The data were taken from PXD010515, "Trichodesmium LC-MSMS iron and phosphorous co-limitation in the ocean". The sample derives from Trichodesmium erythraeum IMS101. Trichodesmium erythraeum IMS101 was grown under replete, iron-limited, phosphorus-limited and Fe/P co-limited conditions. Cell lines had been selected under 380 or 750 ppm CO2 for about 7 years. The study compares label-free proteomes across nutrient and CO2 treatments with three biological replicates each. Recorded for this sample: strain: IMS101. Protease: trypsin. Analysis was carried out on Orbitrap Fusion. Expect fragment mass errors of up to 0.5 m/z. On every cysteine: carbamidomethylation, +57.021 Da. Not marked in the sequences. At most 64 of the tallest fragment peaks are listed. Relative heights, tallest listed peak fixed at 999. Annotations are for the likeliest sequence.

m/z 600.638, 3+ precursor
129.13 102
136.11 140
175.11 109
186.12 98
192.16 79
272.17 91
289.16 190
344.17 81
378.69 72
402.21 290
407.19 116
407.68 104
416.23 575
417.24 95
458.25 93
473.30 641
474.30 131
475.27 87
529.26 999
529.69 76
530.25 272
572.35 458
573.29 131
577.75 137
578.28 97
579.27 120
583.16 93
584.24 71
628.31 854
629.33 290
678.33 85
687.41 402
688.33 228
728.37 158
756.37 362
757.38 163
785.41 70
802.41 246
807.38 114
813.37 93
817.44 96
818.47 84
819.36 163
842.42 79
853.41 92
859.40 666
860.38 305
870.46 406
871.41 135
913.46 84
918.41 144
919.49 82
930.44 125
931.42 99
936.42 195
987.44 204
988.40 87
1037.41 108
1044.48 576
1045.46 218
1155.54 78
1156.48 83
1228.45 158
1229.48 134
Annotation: y1 175.11, y3 289.16, y4 402.21, y5 473.30, y6 572.35, y7 687.41, y7 2+ 344.17, y8 802.41, y9 859.40, y10 930.44, y11 987.44, y12 1044.48, b4 416.23, b5 529.26, b6 628.31, b7 2+ 378.69, b8 2+ 407.19, b9 870.46, b13 1228.45, y3-NH3 272.17, y13-NH3 1155.54, y13-H2O 2+ 577.75, b9-NH3 853.41, a1 129.13, a2 186.12, a7 728.37, b7 or b16 2+ 756.37, b8 or b18 2+ 813.37, y10-NH3 or a10 913.46, b4 isotope 417.24, y5 isotope 474.30, y6 isotope 573.29, b6 isotope 629.33, y7 isotope 688.33, y9 isotope 860.38, b9 isotope 871.41, y11 isotope 988.40, y12 isotope 1045.46, b13 isotope 1229.48
Top candidate: RGSDLVQGGAGDDVALGGR 0.99
Mods: none
Chemical formula: C72H122N26O28
Calculated monoisotopic mass: 1798.8922 Da
Bond coverage: 14 of 18
Organism: Trichodesmium erythraeum